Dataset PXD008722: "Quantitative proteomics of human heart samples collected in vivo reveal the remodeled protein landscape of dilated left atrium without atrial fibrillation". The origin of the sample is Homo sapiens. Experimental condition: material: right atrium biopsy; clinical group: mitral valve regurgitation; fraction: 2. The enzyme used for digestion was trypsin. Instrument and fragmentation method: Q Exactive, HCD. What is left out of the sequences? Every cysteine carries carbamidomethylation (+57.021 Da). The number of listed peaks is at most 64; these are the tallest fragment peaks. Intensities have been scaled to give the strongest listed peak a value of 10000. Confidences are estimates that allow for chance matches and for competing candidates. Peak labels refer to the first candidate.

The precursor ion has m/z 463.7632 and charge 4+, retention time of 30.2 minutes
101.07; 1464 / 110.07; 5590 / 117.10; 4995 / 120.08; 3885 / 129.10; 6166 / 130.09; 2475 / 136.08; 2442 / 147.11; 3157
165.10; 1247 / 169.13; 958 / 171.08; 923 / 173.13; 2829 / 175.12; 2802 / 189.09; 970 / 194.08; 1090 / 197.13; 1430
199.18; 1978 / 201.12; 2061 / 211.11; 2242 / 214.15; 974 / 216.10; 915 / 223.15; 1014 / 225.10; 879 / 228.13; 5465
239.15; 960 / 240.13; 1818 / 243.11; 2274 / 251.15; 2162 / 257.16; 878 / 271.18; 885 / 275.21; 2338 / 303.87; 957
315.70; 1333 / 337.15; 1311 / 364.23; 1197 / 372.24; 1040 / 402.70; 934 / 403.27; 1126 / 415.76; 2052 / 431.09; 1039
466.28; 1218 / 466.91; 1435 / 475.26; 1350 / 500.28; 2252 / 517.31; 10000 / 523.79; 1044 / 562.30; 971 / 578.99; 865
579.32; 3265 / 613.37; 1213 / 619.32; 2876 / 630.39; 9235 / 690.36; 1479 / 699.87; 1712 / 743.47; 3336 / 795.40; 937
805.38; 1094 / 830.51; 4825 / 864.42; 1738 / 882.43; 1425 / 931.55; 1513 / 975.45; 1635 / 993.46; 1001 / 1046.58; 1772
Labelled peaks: 101.07 = immonium Q | 110.07 = immonium H | 129.10 = y1-H2O | 130.09 = y1-NH3 | 147.11 = y1 | 171.08 = int TS-H2O | 173.13 = int SL-CO | 189.09 = int TS | 201.12 = int SL | 211.11 = b2-NH3 | 216.10 = int SQ | 223.15 = int LH-CO | 225.10 = int HS | 228.13 = b2 | 243.11 = int NQ | 251.15 = int LH | 257.16 = int QK | 275.21 = y2 | 315.70 = y5++ | 364.23 = int LLH | 372.24 = y6++ | 403.27 = y3 | 415.76 = y7++ | 466.28 = y8++ | 466.91 = y12+++ | 500.28 = y4-NH3 | 517.31 = y4 | 523.79 = y9++ | 613.37 = y5-NH3 | 630.39 = y5 | 699.87 = y12++ | 743.47 = y6 | 830.51 = y7 | 931.55 = y8 | 1046.58 = y9
Interpretation: VQLLHSQN[Deamidated]TSLINQKK (98%)
Molecular formula: C80H138N24O26 | Monoisotopic mass: 1851.0214 Da | Error: +1.2 ppm | Share of listed intensity explained: 65% | Cleavages seen: 11 of 15 | Measured neutral mass: 1851.024 Da